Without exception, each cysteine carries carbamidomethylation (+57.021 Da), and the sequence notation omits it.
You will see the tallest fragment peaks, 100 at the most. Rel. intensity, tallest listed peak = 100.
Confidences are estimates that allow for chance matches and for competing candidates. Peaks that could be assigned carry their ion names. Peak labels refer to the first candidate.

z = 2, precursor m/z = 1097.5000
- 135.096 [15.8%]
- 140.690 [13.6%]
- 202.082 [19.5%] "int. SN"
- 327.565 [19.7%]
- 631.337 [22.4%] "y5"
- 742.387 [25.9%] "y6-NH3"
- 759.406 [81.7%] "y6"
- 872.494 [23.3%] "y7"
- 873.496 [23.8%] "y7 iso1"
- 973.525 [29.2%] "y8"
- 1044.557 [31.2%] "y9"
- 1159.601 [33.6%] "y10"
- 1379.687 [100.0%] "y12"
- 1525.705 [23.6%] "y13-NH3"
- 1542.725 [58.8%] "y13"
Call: TDSSNFYGYDATIQNELQK - 0.90
Monoisotopic mass: 2192.9862 Da; Error: -0.3 ppm; Intensity explained: 91%; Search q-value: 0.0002; Protein match: Titin isoform X1 (LOC113495447, A0A7E5VNR1); Position in protein: 540-558

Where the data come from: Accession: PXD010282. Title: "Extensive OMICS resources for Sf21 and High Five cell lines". Species in the dataset: Spodoptera frugiperda and Trichoplusia ni. Sample details: strain: High Five; material: cells; extract: tryptic peptides, high pH reversed-phase prefractionated; method: MaxQuant Andromeda peak list, HCD FTMS. Peptides were generated by digestion with trypsin. Where isotope peaks gave a fragment's charge, it was converted to its singly charged m/z.